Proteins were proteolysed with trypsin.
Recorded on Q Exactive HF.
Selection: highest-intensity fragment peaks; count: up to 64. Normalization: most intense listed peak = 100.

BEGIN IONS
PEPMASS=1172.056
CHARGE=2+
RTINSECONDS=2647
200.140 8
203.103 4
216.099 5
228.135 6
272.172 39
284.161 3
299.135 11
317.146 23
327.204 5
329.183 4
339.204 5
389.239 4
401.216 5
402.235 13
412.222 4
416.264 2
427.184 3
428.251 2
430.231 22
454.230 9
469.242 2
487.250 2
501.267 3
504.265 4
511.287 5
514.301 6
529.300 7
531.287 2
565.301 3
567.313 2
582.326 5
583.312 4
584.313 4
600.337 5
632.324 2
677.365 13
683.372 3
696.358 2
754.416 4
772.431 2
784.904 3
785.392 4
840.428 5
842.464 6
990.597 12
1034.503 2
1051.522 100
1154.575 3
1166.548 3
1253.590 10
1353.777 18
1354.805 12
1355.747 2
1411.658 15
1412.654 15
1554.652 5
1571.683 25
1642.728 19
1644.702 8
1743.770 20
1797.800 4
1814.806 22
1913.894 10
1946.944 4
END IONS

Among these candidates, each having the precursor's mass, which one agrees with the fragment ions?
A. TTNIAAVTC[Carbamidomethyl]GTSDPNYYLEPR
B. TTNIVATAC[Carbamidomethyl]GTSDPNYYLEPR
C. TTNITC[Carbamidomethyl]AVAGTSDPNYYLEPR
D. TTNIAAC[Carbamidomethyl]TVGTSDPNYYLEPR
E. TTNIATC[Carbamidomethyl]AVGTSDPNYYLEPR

Best fit: B
Counting the matched b and y ions gives 16 for A, 18 for B, 14 for C, 14 for D and 14 for E.

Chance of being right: 99%
Interpreted peaks:
m/z 1051.522: y8
m/z 272.172: y2
m/z 1571.683: y13
m/z 317.146: b3
m/z 430.231: b4
m/z 1814.806: y16
m/z 1743.770: y15
m/z 1642.728: y14
m/z 1412.654: y12+i
m/z 1411.658: y12
m/z 402.235: a4
m/z 677.365: y5
m/z 299.135: b3-H2O
m/z 1253.590: y10
m/z 200.140: int. NI-CO
m/z 529.300: b5
m/z 514.301: y4
m/z 228.135: int. NI
m/z 600.337: b6
m/z 582.326: b6-H2O
m/z 1554.652: y13-NH3
m/z 401.216: y3
m/z 327.204: int. NIV
m/z 840.428: y6
m/z 216.099: int. TN
m/z 511.287: b5-H2O
m/z 329.183: int. TNI
m/z 412.222: b4-H2O
m/z 583.312: b6-NH3
m/z 203.103: b2
m/z 754.416: b8-H2O
m/z 1166.548: y9
m/z 683.372: b7-H2O
m/z 428.251: int. TNIV
m/z 1034.503: y8-NH3